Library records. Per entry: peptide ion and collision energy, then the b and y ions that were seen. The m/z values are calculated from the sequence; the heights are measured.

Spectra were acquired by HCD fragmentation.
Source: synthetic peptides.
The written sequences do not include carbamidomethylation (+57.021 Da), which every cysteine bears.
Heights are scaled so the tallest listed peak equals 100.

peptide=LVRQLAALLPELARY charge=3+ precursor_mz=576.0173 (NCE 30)
182.081/23.1 (y1)
213.160/14.9 (b2)
341.224/18.1 (b6++)
369.261/2.2 (b3)
374.703/41.6 (y6++)
376.742/8.7 (b7++)
409.219/2.0 (y3)
431.245/5.0 (y7++)
433.285/8.5 (b8++)
489.827/1.9 (b9++)
497.319/1.6 (b4)
522.303/6.9 (y4)
610.404/2.3 (b5)
651.346/5.6 (y5)
681.441/3.8 (b6)
748.399/84.1 (y6)
752.478/20.3 (b7)
757.446/100.0 (y13++)
806.980/8.0 (y14++)
861.483/3.6 (y7)
865.562/36.4 (b8)
978.646/14.3 (b9)

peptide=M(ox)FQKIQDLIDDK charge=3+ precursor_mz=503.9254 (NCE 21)
147.113/11.7 (y1)
245.629/1.7 (y4++)
262.140/100.0 (y2)
295.111/15.5 (b2)
302.171/2.0 (y5++)
332.678/1.8 (b5++)
359.685/2.1 (y6++)
377.167/22.9 (y3)
396.707/24.3 (b6++)
423.170/10.8 (b3)
423.714/12.0 (y7++)
454.221/34.6 (b7++)
480.256/6.1 (y8++)
490.251/64.0 (y4)
510.763/35.8 (b8++)
544.303/32.8 (y9++)
551.265/14.3 (b4)
567.305/11.4 (b9++)
603.335/26.2 (y5)
608.333/74.5 (y10++)
624.818/38.5 (b10++)
664.349/18.5 (b5)
681.867/46.6 (y11++)
718.362/58.2 (y6)
792.407/10.5 (b6)
846.420/14.3 (y7)
907.434/15.8 (b7)
959.504/6.0 (y8)
1020.518/7.9 (b8)

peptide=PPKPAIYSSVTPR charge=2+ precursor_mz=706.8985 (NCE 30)
175.119/3.1 (y1)
195.113/6.5 (b2)
272.172/3.5 (y2)
323.208/36.8 (b3)
373.219/0.8 (y3)
420.261/1.9 (b4)
472.288/0.9 (y4)
491.298/2.1 (b5)
545.798/14.3 (y10++)
559.320/2.8 (y5)
604.382/3.2 (b6)
609.846/25.4 (y11++)
646.352/8.7 (y6)
658.372/18.9 (y12++)
767.445/2.1 (b7)
809.415/16.4 (y7)
922.499/6.9 (y8)
993.536/7.6 (y9)
1040.578/2.0 (b10)
1090.589/100.0 (y10)
1141.625/2.7 (b11)
1218.684/11.3 (y11)
1315.737/6.9 (y12)

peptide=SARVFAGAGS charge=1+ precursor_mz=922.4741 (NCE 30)
159.076/4.7 (b2)
163.071/3.7 (y2)
291.130/8.2 (y4)
315.178/47.5 (b3)
362.167/12.1 (y5)
414.246/13.6 (b4)
509.235/18.7 (y6)
561.314/15.1 (b5)
608.304/6.0 (y7)
632.352/16.9 (b6)
689.373/12.0 (b7)
760.410/15.5 (b8)
764.405/6.9 (y8)
817.432/31.2 (b9)
835.442/100.0 (y9)

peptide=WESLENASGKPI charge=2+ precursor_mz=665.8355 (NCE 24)
229.155/92.0 (y2)
316.129/51.3 (b2)
357.250/4.1 (y3)
403.161/10.6 (b3)
414.271/9.4 (y4)
501.303/16.2 (y5)
508.275/1.1 (y10++)
516.245/4.3 (b4)
572.340/8.6 (y6)
600.288/5.1 (b11++)
645.288/6.4 (b5)
686.383/20.9 (y7)
759.331/3.7 (b6)
815.426/20.7 (y8)
830.368/8.9 (b7)
917.400/4.8 (b8)
928.510/13.9 (y9)
974.421/2.1 (b9)
1015.542/100.0 (y10)
1102.516/48.5 (b10)
1144.584/14.6 (y11)

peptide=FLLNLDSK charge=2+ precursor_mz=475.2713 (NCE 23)
147.113/6.6 (y1)
234.145/10.0 (y2)
261.160/49.7 (b2)
345.195/4.8 (y6++)
349.172/3.4 (y3)
374.244/3.7 (b3)
401.737/3.8 (y7++)
462.256/2.9 (y4)
488.287/2.7 (b4)
576.299/22.1 (y5)
689.383/100.0 (y6)
716.398/3.3 (b6)
802.467/10.6 (y7)

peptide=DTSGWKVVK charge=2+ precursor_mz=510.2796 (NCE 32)
147.113/54.9 (y1)
217.082/37.0 (b2)
246.181/22.5 (y2)
304.114/2.0 (b3)
330.216/2.0 (y5++)
345.250/16.0 (y3)
358.726/10.8 (y6++)
361.135/3.4 (b4)
402.242/62.5 (y7++)
452.766/32.6 (y8++)
473.345/14.7 (y4)
547.215/12.7 (b5)
659.424/13.7 (y5)
716.445/47.9 (y6)
774.378/33.7 (b7)
803.477/100.0 (y7)
873.446/17.6 (b8)
904.525/2.2 (y8)

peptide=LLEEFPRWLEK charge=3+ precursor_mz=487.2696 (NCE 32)
147.113/39.7 (y1)
227.175/26.8 (b2)
276.155/14.2 (y2)
488.274/26.6 (y7++)
552.795/18.9 (y8++)
617.317/100.0 (y9++)
673.859/58.2 (y10++)
731.420/8.1 (y5)
828.473/42.2 (y6)
975.541/19.1 (y7)
1071.562/7.5 (b8)
1104.584/13.9 (y8)
1233.626/5.6 (y9)

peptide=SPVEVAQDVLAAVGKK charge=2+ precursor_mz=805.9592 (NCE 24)
147.113/17.7 (y1)
185.092/12.8 (b2)
275.208/3.7 (y2)
284.160/19.8 (b3)
332.229/34.8 (y3)
413.203/64.0 (b4)
431.298/14.3 (y4)
502.335/16.8 (y5)
512.271/62.2 (b5)
573.372/20.3 (y6)
583.309/25.2 (b6)
599.861/7.1 (y12++)
664.383/24.3 (y13++)
686.456/13.6 (y7)
711.367/14.2 (b7)
713.917/27.5 (y14++)
762.443/12.9 (y15++)
785.524/18.2 (y8)
826.394/14.7 (b8)
900.551/28.2 (y9)
925.463/11.4 (b9)
1028.610/49.3 (y10)
1038.547/11.6 (b10)
1099.647/100.0 (y11)
1109.584/7.9 (b11)
1180.621/13.3 (b12)
1198.715/34.7 (y12)
1279.689/14.0 (b13)
1327.758/25.4 (y13)
1426.826/4.7 (y14)
1464.806/3.1 (b15)

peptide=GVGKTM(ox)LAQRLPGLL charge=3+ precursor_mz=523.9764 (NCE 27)
132.102/50.3 (y1)
157.097/8.4 (b2)
214.119/0.5 (b3)
245.186/6.7 (y2)
295.652/2.2 (b6++)
302.207/0.7 (y3)
342.214/1.3 (b4)
352.194/4.6 (b7++)
387.713/2.4 (b8++)
398.756/0.7 (y7++)
399.260/13.5 (y4)
434.274/0.6 (y8++)
443.261/1.2 (b5)
451.742/0.6 (b9++)
512.344/1.4 (y5)
529.792/8.9 (b10++)
586.334/26.8 (b11++)
590.297/5.7 (b6)
614.858/0.9 (y11++)
634.861/3.2 (b12++)
663.372/100.0 (b13++)
668.445/4.9 (y6)
678.905/1.9 (y12++)
703.381/8.3 (b7)
707.416/43.4 (y13++)
719.914/93.2 (b14++)
774.418/1.9 (b8)
796.504/22.6 (y7)
867.541/5.4 (y8)
902.476/1.1 (b9)
980.625/1.2 (y9)
1058.578/0.4 (b10)
1171.662/0.5 (b11)
1228.708/0.7 (y11)

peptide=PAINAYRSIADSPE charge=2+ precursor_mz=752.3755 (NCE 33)
148.060/2.0 (y1)
169.097/38.7 (b2)
245.113/100.0 (y2)
282.181/7.1 (b3)
332.145/11.5 (y3)
393.716/0.6 (b7++)
396.224/3.8 (b4)
437.233/2.5 (b8++)
447.172/0.3 (y4)
467.261/2.2 (b5)
493.775/1.1 (b9++)
518.209/0.4 (y5)
529.293/1.2 (b10++)
586.807/7.2 (b11++)
630.323/3.2 (b12++)
630.325/3.2 (b6)
678.849/0.5 (b13++)
786.426/1.7 (b7)
873.458/1.8 (b8)
874.427/2.3 (y8)
986.542/2.9 (b9)
1037.490/4.0 (y9)
1057.579/3.8 (b10)
1108.527/4.0 (y10)
1172.606/19.6 (b11)
1222.570/9.5 (y11)
1259.638/13.3 (b12)
1335.654/6.0 (y12)
1406.691/3.3 (y13)

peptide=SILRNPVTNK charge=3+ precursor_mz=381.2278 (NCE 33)
147.113/61.7 (y1)
181.605/1.3 (y3++)
201.123/31.9 (b2)
261.156/47.1 (y2)
279.666/11.7 (y5++)
341.206/8.0 (b6++)
362.203/78.4 (y3)
414.738/7.9 (y7++)
461.272/17.4 (y4)
470.309/27.9 (b4)
471.280/76.3 (y8++)
527.822/4.2 (y9++)
558.325/15.7 (y5)
584.352/100.0 (b5)
672.367/3.9 (y6)
681.404/28.6 (b6)
828.469/1.9 (y7)

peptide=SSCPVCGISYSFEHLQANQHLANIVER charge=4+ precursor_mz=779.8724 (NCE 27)
175.071/6.1 (b2)
175.119/4.4 (y1)
304.162/1.6 (y2)
335.102/16.2 (b3)
403.230/2.2 (y3)
432.155/1.5 (b4)
476.272/4.2 (y8++)
516.314/1.4 (y4)
531.223/4.9 (b5)
540.301/1.0 (y9++)
591.311/0.7 (y15+++)
597.323/1.8 (y10++)
630.357/4.0 (y5)
632.841/2.4 (y11++)
640.334/1.7 (y16+++)
669.345/1.9 (y17+++)
691.254/1.5 (b6)
701.394/10.2 (y6)
723.699/3.8 (y18+++)
752.710/16.4 (y19+++)
790.405/4.5 (y20+++)
809.412/22.4 (y21+++)
814.478/7.7 (y7)
821.942/6.7 (y14++)
862.755/38.4 (y22+++)
886.464/3.4 (y15++)
895.778/10.2 (y23+++)
928.129/100.0 (y24+++)
951.537/3.8 (y8)
959.998/3.8 (y16++)
981.457/7.4 (b26+++)
981.473/7.4 (y25+++)
1003.514/8.7 (y17++)
1085.045/5.5 (y18++)
1128.561/16.0 (y19++)
1185.104/2.4 (y20++)
1193.639/1.2 (y10)
1213.614/6.3 (y21++)
1264.676/1.6 (y11)
1293.630/9.1 (y22++)
1343.164/1.4 (y23++)
1392.734/1.9 (y12)